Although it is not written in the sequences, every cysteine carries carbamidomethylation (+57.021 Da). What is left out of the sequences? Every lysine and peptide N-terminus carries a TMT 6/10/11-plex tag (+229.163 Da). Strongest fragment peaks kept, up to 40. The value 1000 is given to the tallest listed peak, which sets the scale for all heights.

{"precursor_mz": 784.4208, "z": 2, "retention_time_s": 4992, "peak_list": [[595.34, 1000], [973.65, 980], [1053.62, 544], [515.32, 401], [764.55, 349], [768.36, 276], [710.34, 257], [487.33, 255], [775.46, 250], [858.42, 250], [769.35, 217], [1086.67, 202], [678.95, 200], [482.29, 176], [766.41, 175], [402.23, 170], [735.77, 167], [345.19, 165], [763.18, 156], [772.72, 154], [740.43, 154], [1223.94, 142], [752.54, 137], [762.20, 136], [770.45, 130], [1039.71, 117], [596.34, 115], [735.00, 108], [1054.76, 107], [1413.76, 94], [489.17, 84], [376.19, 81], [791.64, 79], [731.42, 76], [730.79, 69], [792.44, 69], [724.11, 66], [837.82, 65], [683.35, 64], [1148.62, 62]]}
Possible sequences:
1. DGIPMDDIPPLR (0.99)
PTMs: only the fixed ones
Chemical formula: C66[13C]4H115N16[15N]O21S
Calculated monoisotopic mass: 1566.8279 Da
Precursor error: -0.5 ppm
Matched intensity: 59%
From protein: Mucin-15 (MUC15, Q8N387)
Residues: 320-331
Matched peaks: 345.19 -> b1, 402.23 -> b2, 482.29 -> y4, 487.33 -> a3, 515.32 -> b3, 595.34 -> y5, 596.34 -> y5 13C, 710.34 -> y6, 775.46 -> parent-H2O^2, 858.42 -> b6, 973.65 -> b7, 1053.62 -> y9, 1054.76 -> y9 13C, 1086.67 -> b8, 1148.62 -> y10-H2O

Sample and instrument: Species of origin: Homo sapiens. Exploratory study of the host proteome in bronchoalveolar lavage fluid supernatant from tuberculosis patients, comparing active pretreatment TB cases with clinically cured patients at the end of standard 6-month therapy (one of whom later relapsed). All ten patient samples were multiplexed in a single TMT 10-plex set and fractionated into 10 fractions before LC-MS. The protein sample was treated with trypsin for digestion. Setup: Orbitrap Fusion Lumos, CID. Fragment masses are of low resolution, good to about 0.5 m/z.